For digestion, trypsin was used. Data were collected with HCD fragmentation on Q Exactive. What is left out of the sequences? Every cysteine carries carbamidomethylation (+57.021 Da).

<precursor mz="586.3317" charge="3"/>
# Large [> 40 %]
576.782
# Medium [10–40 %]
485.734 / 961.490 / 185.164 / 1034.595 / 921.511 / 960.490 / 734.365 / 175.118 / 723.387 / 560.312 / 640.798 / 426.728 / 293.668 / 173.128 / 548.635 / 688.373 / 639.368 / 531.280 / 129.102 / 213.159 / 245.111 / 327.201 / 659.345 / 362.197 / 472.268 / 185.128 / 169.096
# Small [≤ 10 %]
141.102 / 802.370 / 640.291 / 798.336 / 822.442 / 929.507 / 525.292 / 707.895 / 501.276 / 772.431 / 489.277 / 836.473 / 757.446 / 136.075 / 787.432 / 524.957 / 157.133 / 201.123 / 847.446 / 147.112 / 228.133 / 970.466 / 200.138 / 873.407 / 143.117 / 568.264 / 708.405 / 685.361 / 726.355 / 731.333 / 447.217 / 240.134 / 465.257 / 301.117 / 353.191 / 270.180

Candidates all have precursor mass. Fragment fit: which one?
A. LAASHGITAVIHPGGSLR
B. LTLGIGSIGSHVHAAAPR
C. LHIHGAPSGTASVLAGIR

A, namely LAASHGITAVIHPGGSLR. Matched b and y ions: 12 for A, 3 for B and 2 for C.

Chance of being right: 99%
Peak identities:
175.118 → y1
489.277 → y5
293.668 → y6++
723.387 → y7
362.197 → y7++
836.473 → y8
639.368 → y13++
707.895 → y14++
501.276 → y15+++
524.957 → y16+++
548.635 → y17+++
185.128 → b2
822.442 → b9
921.511 → b10
1034.595 → b11
353.191 → y7-H2O++
157.133 → a2
525.292 → y16+++ isotope